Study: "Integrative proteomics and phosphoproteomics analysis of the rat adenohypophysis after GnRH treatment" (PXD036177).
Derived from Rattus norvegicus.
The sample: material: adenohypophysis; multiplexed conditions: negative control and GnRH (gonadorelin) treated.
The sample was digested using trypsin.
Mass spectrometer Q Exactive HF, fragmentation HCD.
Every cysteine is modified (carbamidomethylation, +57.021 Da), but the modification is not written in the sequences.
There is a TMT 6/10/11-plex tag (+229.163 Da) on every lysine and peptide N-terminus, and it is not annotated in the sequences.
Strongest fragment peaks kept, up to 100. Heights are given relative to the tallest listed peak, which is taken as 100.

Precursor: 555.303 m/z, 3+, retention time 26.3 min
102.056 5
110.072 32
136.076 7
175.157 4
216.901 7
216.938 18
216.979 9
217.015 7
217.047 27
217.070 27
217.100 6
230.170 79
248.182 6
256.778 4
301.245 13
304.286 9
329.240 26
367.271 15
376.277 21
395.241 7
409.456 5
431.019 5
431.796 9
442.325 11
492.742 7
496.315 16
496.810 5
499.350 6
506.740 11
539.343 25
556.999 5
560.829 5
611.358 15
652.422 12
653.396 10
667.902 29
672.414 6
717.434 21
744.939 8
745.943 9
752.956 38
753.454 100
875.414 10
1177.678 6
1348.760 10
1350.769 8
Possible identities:
#1 EICQDHLYK (prob. 95%)
PTMs: only the fixed ones; Molecular formula: C68[13C]8H120N16[15N]2O21S; Monoisotopic mass: 1662.8805 Da; Share of listed intensity explained: 29%; Bonds covered: 4 of 8; Stretches of unproven order: E1-D5
Annotation: y1 at 376.277 | y2 at 539.343 | y3 at 652.422 | y4++ at 395.241 | b5 at 875.414 | b6++ at 506.740 | imm(E) at 102.056 | imm(H) at 110.072 | imm(Y) at 136.076 | intact tag at 230.170